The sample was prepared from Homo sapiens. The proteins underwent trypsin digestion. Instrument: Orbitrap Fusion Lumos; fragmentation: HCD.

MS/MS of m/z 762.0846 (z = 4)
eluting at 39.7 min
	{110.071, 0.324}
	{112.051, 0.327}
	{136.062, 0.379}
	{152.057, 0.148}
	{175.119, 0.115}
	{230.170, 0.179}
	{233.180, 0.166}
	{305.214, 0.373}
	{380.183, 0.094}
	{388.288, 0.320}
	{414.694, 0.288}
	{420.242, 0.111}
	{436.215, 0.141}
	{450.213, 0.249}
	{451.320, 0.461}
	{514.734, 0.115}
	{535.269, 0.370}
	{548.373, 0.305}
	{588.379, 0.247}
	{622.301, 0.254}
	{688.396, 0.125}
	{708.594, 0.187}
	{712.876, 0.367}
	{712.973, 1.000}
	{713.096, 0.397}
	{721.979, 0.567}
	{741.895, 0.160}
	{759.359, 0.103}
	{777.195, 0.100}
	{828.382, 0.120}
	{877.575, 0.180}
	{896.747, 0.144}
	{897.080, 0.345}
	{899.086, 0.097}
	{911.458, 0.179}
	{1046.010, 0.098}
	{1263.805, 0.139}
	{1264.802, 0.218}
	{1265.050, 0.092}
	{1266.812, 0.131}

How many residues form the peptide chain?
Residue count: 17.

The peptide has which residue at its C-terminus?
K, that is, lysine.

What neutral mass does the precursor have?
Evaluating 4 × (m/z − 1.00728) gives 3044.309 Da.

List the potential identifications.
  [TMTpro]-DDSHS[Phospho]AEDS[Phospho]EDEK[TMTpro]EDHK[TMTpro] | very strong

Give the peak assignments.
m/z 110.07: imm. H
m/z 305.21: intact tag
m/z 380.18: b4(2+)
m/z 414.69: b5-H3PO4(2+)
m/z 420.24: b1
m/z 450.21: b6-H3PO4(2+)
m/z 451.32: y1
m/z 514.73: b7-H3PO4(2+)
m/z 535.27: b2
m/z 588.38: y2
m/z 622.30: b3
m/z 688.40: y6-H2O(2+)
m/z 759.36: b4
m/z 828.38: b5-H3PO4
m/z 911.46: y10-H3PO4(2+)

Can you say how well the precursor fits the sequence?
The theoretical m/z is 762.0850, which gives an error of -0.5 ppm.

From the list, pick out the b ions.
b1, b2, b3 and b4.